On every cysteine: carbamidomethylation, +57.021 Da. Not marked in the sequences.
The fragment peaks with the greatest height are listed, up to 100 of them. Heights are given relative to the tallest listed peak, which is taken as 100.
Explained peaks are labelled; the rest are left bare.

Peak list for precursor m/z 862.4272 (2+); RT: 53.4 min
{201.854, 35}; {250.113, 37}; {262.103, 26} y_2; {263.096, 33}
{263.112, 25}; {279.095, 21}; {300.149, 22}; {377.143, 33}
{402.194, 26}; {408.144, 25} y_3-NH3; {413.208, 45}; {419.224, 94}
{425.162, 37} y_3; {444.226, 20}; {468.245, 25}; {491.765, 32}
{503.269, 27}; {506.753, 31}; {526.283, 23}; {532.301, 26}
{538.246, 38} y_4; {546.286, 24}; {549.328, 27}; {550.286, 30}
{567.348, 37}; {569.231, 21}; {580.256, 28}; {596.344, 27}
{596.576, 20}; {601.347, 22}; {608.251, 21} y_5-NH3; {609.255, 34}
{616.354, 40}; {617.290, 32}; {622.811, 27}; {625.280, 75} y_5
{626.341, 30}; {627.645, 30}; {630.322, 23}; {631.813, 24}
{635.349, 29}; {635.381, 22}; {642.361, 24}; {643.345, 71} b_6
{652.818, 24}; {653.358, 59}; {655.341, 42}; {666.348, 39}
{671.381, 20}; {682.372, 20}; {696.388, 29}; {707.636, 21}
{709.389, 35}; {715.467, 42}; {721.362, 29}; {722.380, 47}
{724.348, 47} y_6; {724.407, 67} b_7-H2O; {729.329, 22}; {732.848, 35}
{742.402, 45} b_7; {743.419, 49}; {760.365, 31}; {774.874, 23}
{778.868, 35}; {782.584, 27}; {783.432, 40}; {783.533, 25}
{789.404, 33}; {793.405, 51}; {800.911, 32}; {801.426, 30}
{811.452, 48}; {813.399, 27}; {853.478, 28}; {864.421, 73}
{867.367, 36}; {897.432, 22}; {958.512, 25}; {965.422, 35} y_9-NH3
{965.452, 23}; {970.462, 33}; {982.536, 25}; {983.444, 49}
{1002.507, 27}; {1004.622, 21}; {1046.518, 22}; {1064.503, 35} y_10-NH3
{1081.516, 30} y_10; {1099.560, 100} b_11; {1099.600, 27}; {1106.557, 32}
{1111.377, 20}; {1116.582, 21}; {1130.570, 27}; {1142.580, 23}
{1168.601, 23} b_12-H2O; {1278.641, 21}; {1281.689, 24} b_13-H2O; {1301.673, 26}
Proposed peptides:
1) ALDFPVVSGNVSLYNE [85%]
PTMs: none
Elemental formula: C78H118N18O26
Precursor mass error: -3.8 ppm
Bond coverage: 7 of 15
Taxon: Caulobacter vibrioides
Specificity: one end was not made by the enzyme

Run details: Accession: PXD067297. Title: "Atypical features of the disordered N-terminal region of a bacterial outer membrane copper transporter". The biological material was derived from Caulobacter vibrioides NA1000. Digestion was done with trypsin. Source instrument: timsTOF Pro.